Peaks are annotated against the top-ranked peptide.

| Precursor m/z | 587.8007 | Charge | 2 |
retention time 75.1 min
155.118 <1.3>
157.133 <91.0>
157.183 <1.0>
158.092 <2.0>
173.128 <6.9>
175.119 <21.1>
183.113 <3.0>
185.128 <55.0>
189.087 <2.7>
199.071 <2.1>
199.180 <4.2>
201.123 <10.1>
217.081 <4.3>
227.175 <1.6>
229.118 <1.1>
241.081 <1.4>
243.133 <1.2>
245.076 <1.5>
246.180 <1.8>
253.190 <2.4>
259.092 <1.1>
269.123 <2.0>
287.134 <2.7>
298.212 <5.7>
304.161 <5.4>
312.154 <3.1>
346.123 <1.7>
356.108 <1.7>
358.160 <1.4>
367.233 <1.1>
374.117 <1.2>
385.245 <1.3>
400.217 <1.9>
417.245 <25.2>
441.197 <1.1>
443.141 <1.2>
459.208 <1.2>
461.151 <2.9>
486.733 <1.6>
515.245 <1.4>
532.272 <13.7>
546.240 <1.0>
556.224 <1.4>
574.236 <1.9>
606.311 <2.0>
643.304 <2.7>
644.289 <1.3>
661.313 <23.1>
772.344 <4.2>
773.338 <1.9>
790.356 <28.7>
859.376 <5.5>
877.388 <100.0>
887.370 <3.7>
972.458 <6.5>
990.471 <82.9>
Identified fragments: a2 157.133 | y1-NH3 158.092 | internal LS-CO 173.128 | y1 175.119 | internal LS-H2O 183.113 | b2 185.128 | internal SE-CO 189.087 | internal SE-H2O 199.071 | internal IL-CO 199.180 | internal LS 201.123 | internal SE 217.081 | internal IL 227.175 | internal DL 229.118 | internal EE-H2O 241.081 | internal LE 243.133 | internal ED 245.076 | internal EE 259.092 | y2-NH3 287.134 | b3 298.212 | y2 304.161 | internal SEE 346.123 | internal EED-H2O 356.108 | internal EDL 358.160 | b4-H2O 367.233 | internal EED 374.117 | b4 385.245 | y3-NH3 400.217 | y3 417.245 | internal LSEE 459.208 | internal SEED 461.151 | y8-H2O(2+) 486.733 | y4-NH3 515.245 | y4 532.272 | y5-H2O 643.304 | y5-NH3 644.289 | y5 661.313 | y6-H2O 772.344 | y6 790.356 | y7-H2O 859.376 | y7 877.388 | y8-H2O 972.458 | y8 990.471
Possible identities:
1. AILSEEDLER	0.99
Modified residues: none | Backbone bonds with an ion: 8 of 9 | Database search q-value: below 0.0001 | Organism: Ruegeria pomeroyi

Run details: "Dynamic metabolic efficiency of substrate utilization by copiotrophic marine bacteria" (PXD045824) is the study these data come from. Organisms in this study: Alteromonas macleodii and Ruegeria pomeroyi DSS-3. Recorded for this sample: strain: DSS-3; material: cells; medium: acetate. Protein cleavage by trypsin. Spectra were acquired on Orbitrap Fusion.